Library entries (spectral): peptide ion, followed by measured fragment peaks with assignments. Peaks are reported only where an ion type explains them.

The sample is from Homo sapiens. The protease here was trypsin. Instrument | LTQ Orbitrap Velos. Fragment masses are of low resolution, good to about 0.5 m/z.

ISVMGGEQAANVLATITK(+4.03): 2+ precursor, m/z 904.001
466.30	333	y4
537.33	574	y5
650.40	541	y6
749.47	249	y7
754.50	942	y15^2+
784.32	188	b8-H2O
802.29	260	b8
804.38	237	y16^2+
855.35	175	b9-H2O
863.49	626	y8
864.52	195	y8 M+1
873.32	331	b9
934.53	972	y9
935.53	301	y9 M+1
1005.54	879	y10
1006.52	377	y10 M+1
1133.58	748	y11
1134.57	336	y11 M+1
1157.43	425	b12
1158.49	158	b12 M+1
1262.68	237	y12
1270.52	340	b13
1271.57	158	b13 M+1
1319.62	456	y13
1320.62	220	y13 M+1
1341.52	281	b14
1342.55	150	b14 M+1
1376.65	999	y14
1377.63	479	y14 M+1
1507.67	156	y15
Certainty: very high

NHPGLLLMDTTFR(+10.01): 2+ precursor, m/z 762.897
235.00	89	b2-NH3
252.08	149	b2
534.29	143	y4
597.47	41	b11^2+
615.34	54	b6-NH3
632.43	84	b6
637.37	459	y11^2+
649.36	83	y5
745.24	417	b7
746.08	183	b7 M+1
753.53	323	precursor-H2O^2+
780.35	147	y6
893.44	185	y7
974.47	65	b9-NH3
991.50	101	b9
1006.56	133	y8
1007.44	47	y8 M+1
1273.68	999	y11
1274.65	319	y11 M+1
Certainty: very high

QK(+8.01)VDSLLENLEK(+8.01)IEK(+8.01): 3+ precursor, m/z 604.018
284.06	99	y2
347.17	63	b3-NH3
397.20	97	y3
445.34	242	y7^2+
661.37	77	b6-H2O
662.30	238	y5
663.30	77	y5 M+1
666.48	327	y11^2+
698.40	81	b12-H2O^2+
723.96	370	y12^2+
773.49	999	y13^2+
775.47	298	y6
819.56	281	b14-H2O^2+
889.36	124	y7
904.39	106	b8-NH3
1018.41	108	y8
Certainty: very high